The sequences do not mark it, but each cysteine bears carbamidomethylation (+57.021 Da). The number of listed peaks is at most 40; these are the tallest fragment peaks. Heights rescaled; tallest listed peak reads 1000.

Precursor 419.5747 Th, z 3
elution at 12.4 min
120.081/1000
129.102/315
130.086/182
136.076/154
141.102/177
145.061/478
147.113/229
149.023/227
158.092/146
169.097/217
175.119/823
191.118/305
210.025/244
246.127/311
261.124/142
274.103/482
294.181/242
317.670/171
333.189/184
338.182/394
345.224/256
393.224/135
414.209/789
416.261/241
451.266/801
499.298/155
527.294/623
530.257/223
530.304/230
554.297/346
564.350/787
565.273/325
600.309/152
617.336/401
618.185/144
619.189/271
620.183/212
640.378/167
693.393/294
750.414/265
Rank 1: RQEILSNAGLR
ID confidence: 99%
Modified residues: none | Precursor mass error: +2.1 ppm | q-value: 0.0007 | Protein match: Probable bifunctional dTTP/UTP pyrophosphatase/methyltransferase protein (ASMTL, O95671) | Order not shown by the fragments: R1-E3, G9-L10
Peaks accounted for: 158.092 (y1-17); 175.119 (y1); 345.224 (y3); 414.209 (b3); 416.261 (y4); 499.298 (a4); 527.294 (b4); 530.304 (y5); 600.309 (y6-17); 617.336 (y6); 640.378 (b5)

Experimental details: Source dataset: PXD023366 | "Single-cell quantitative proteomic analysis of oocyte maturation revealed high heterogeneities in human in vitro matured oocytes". The sample material stems from Homo sapiens. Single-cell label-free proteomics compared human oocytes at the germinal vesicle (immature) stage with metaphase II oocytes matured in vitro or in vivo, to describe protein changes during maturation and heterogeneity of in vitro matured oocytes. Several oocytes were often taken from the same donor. The sample: material: oocyte (single cell); time: germinal vesicle stage; treatment: none (immature). The peptides result from digestion with trypsin. Spectra were recorded on Q Exactive HF using HCD fragmentation.